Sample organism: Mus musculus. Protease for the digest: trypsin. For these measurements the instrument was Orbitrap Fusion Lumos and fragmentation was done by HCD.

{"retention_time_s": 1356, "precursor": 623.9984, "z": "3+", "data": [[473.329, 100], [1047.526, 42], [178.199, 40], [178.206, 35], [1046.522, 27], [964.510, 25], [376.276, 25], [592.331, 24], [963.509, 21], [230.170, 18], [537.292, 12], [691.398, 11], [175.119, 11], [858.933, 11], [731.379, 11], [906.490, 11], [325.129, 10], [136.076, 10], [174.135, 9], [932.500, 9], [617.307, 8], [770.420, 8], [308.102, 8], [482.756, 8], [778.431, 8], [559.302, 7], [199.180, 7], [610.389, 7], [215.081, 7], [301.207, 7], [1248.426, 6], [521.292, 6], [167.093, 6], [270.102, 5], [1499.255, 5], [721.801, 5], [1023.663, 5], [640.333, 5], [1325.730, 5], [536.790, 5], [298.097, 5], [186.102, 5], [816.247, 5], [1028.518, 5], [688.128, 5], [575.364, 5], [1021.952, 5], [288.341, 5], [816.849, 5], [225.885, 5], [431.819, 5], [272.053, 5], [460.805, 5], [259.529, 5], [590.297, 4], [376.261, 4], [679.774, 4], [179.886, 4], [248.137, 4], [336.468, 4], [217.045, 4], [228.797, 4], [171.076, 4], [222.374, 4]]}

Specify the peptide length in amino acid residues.
The peptide has 13 residues.

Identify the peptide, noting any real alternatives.
[+229.1629]-AYGAVSQGHC[+57.0215]HPK[+229.1629] (99%)

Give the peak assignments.
y1 376.276
y2 473.329
y3 610.389
y4 770.420
y6^2 482.756
y8^2 590.297
b1 301.207
b3 521.292
b4 592.331
b5 691.398
b6 778.431
b7 906.490
b8 963.509
imm Y 136.076
tag ion 230.170
b8 iso1 964.510